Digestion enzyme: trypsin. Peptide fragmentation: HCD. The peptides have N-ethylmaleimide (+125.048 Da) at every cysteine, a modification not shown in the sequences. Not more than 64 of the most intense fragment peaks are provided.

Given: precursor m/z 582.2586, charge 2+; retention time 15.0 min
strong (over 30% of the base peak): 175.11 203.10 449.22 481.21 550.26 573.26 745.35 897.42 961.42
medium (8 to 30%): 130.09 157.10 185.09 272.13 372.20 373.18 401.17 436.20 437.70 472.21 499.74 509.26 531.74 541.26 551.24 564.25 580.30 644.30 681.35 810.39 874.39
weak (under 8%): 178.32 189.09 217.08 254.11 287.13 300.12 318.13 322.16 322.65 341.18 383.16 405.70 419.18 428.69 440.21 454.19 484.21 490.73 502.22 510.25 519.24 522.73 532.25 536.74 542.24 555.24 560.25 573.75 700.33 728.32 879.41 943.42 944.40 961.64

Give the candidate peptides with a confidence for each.
  TTSETAHNM[+15.9949]R (confident, 99%)

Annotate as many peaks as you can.
175.11	a2
185.09	b2-H2O
189.09	internal TS
203.10	b2
217.08	internal SE
272.13	b3-H2O
300.12	internal TSE-H2O
318.13	internal TSE
322.16	y2
322.65	y5 2+
341.18	y6-CH4SO 2+
372.20	y3-CH4SO
373.18	y6 2+
401.17	b4-H2O
405.70	y7-CH4SO 2+
419.18	b4
428.69	y7-H2O 2+
436.20	y3
437.70	y7 2+
449.22	y8-CH4SO 2+
472.21	y8-H2O 2+
481.21	y8 2+
499.74	y9-CH4SO 2+
502.22	b5-H2O
509.26	y4-CH4SO
522.73	y9-H2O 2+
531.74	y9 2+
550.26	precursor-CH4SO 2+
573.26	y4
573.75	precursor-NH3 2+
580.30	y5-CH4SO
644.30	y5
681.35	y6-CH4SO
700.33	a7
728.32	b7
745.35	y6
810.39	y7-CH4SO
874.39	y7
897.42	y8-CH4SO
943.42	y8-H2O
944.40	y8-NH3
961.42	y8

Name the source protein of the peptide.
Elongation factor 2 (AAT19DRAFT_14093, A0A2T0AAN7, Rhodotorula toruloides), residues 514 to 523 (not unique: other genes encoding it, 2).